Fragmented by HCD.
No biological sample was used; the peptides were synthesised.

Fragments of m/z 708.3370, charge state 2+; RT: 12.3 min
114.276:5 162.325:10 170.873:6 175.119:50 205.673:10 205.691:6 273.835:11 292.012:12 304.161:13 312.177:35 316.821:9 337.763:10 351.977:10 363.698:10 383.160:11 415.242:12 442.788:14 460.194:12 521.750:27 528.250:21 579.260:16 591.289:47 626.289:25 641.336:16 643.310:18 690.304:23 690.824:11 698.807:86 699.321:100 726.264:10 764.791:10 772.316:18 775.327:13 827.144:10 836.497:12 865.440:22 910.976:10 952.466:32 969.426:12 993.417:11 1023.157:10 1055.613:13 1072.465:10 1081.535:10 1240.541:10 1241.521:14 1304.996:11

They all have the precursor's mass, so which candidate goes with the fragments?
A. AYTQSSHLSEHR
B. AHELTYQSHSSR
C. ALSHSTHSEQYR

Answer: A

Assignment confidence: 99%
Assigned peaks: 175.119 [y1] | 312.177 [y2] | 528.250 [y4] | 591.289 [y10²⁺] | 641.336 [y5] | 699.321 [precursor-H2O²⁺] | 775.327 [b7] | 865.440 [y7] | 952.466 [y8]